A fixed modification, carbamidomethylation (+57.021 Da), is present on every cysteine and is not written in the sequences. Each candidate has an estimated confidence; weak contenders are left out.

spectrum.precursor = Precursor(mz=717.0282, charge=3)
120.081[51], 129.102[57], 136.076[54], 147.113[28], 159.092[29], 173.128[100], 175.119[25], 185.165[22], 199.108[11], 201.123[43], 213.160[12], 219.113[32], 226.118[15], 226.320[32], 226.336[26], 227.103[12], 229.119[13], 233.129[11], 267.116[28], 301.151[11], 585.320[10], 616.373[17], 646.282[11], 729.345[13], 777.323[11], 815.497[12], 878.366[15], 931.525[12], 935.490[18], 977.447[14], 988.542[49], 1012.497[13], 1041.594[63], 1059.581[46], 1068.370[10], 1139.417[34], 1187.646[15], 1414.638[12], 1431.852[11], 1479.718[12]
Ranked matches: {"SIMMDGKDVMPEVNKVLDK": "90%"}
Modified residues: none
Formula: C91H157N23O30S3
Intensity explained: 34%
Bond coverage: 6 of 18
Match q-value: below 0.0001
From protein: Glucose-6-phosphate isomerase (Gpi, Q6P6V0)
Taxon: Rattus norvegicus
Annotation: 147.113 y1 +K | 815.497 y7 | 1041.594 y9 +PE | 201.123 b2 +SI | 878.366 b8 | 977.447 b9 +V | 129.102 y1-18 | 173.128 a2 | 301.151 int. DGK

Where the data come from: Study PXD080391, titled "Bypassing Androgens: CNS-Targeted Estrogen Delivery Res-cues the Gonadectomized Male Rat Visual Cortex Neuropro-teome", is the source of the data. The sample was prepared from Rattus norvegicus. The study asks how androgen deprivation by orchiectomy changes the visual cortex proteome of male Brown Norway rats. It also tests whether brain-targeted estradiol delivery from DHED prodrug eye drops reverses these changes. The discovery comparison is intact (naive) versus orchiectomized rats, n=5 each; a second set compares orchiectomized rats given DHED or vehicle eye drops for 21 days. Sample details: strain: Brown Norway; material: visual cortex. Protein digestion was performed with trypsin. Instrument used: Orbitrap Exploris 480.